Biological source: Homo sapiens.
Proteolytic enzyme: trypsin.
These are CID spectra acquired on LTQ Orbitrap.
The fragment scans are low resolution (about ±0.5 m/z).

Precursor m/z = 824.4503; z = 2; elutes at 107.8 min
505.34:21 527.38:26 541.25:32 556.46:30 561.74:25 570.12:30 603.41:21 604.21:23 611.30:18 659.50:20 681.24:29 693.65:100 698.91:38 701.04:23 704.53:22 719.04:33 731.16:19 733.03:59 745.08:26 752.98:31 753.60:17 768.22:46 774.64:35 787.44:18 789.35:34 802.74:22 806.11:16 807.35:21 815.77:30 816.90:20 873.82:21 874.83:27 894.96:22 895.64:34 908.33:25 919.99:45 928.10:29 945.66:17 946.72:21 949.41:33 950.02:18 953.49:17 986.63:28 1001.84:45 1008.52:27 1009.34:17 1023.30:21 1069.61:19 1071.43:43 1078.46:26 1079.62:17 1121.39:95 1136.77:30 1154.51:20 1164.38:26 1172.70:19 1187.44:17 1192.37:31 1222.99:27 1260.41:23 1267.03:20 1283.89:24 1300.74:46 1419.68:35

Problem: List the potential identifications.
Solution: GFSFMEPVLIAVQPL (prob. 95%)

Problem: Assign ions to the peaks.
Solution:
527.38	y5
949.41	y9
1078.46	y10
570.12	b5
698.91	b6
1008.52	b9
1121.39	b10
1192.37	b11
1419.68	b13
681.24	b6-H2O
1009.34	b9 13C
1079.62	y10 13C